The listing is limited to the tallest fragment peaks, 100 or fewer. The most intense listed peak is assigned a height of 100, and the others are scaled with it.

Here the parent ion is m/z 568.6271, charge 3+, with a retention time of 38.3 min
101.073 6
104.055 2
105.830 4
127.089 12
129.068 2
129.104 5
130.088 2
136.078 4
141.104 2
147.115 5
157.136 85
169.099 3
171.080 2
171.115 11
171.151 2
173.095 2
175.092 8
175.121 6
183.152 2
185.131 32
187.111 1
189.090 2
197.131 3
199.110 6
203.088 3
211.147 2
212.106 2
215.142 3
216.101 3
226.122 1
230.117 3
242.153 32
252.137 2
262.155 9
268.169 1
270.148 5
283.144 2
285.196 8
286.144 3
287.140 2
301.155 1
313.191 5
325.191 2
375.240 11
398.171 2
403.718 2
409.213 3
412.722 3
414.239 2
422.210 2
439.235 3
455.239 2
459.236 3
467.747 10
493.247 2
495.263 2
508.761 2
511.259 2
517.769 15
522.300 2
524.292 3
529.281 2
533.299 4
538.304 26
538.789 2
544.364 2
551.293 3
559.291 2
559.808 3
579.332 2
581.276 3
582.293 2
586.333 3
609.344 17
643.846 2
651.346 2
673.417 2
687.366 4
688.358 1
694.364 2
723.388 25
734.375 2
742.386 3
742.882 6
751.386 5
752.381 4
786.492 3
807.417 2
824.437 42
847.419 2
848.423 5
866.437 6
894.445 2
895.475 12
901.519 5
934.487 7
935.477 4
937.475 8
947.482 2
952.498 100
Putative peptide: AMQSDGNVDLEQLRK
Probability: 90%
Modified residues: none
Calculated mass: 1702.8308 Da
Mass error: +16.8 ppm
Cleavages seen: 9 of 14
Order taken from the database: A1-M2, G6-V8, Q12-R14
Matched peaks: [(101.073, "imm Q"), (104.055, "imm M"), (129.104, "y1-H2O"), (130.088, "y1-NH3"), (147.115, "y1"), (175.092, "a2"), (203.088, "b2"), (544.364, "y4"), (586.333, "y10²⁺"), (643.846, "y11²⁺"), (673.417, "y5"), (687.366, "y12²⁺"), (742.386, "y13-H2O²⁺"), (742.882, "y13-NH3²⁺"), (751.386, "y13²⁺"), (786.492, "y6"), (901.519, "y7")]
Another precursor seems to contribute: ALGATNAYLSR (2+, m/z 568.82): y1 175.121, b2 185.131, b3 242.153, y2 262.155, b4 313.191, y3 375.240, b5 414.239, y4 538.304, y5 609.344, y6 723.388, y7 824.437, y8 895.475, y9 952.498

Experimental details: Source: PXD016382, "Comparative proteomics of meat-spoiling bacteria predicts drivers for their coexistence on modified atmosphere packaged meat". Proteolysis: trypsin. Fragmentation: HCD; instrument: Q Exactive HF-X.